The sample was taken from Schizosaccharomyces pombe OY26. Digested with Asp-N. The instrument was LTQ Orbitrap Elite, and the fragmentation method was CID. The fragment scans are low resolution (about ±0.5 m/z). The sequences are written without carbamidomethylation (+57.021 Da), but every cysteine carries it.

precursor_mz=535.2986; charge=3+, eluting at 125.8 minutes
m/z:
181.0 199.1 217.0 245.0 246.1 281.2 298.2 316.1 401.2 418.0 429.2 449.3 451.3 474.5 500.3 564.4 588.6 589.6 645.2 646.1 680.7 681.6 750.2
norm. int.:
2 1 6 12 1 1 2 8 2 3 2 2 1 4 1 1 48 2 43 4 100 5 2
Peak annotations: a2 (217.0), b2 (245.0), b3 (316.1), y6(2+) (418.0), b4 (429.2), y7(2+) (474.5), y9(2+) (588.6), y10(2+) (645.2), y11(2+) (680.7)
Top candidate: DEAIDLLNRLLRY
ID confidence: 0.99
Modified residues: none
Chemical formula: C71H118N20O22
Calculated mass: 1602.8730 Da
Protein: Casein kinase II subunit alpha (cka1, P40231)
Protein positions: 299-311
Taxon: Schizosaccharomyces pombe
Measured neutral mass: 1602.874 Da